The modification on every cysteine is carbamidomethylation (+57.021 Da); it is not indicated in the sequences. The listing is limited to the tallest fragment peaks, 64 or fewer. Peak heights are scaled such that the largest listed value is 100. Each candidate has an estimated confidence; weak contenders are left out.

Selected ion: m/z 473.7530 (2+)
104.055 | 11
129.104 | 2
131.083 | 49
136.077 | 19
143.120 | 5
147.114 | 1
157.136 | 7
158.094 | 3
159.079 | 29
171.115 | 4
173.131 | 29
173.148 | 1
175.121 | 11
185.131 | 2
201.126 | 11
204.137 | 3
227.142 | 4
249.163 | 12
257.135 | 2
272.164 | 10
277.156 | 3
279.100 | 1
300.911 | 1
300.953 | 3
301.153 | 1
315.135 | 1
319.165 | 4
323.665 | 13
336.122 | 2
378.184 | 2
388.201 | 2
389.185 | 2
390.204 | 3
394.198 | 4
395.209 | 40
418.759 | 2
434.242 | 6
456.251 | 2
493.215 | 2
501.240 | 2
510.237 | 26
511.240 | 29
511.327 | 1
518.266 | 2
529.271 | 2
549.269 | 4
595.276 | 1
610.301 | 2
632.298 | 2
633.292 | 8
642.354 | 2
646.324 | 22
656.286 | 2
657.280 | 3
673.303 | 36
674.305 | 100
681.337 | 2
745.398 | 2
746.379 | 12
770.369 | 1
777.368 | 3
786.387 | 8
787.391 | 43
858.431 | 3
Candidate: SLLDQAN[Deamidated]GK
ID confidence: probable, 90%
Formula: C39H67N11O16
Monoisotopic mass: 945.4767 Da
Precursor error: +15.5 ppm
Intensity explained: 12%
Bond coverage: 7 of 8
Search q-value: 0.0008
Protein's organism: Carnobacterium maltaromaticum
Order not fixed by the main ion series: S1-L2
Marked peaks: 147.114 y1, 204.137 y2, 319.165 y3, 390.204 y4, 518.266 y5, 633.292 y6, 746.379 y7, 201.126 b2, 129.104 y1-H2O, 301.153 y3-H2O, 501.240 y5-NH3, 173.131 a2

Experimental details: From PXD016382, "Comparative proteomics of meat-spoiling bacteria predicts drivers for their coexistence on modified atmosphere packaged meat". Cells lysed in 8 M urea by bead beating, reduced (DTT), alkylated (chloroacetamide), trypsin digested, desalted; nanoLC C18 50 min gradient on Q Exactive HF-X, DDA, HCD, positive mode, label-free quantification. The proteins had been digested by trypsin. Fragment spectra were generated by HCD and measured on Q Exactive HF-X.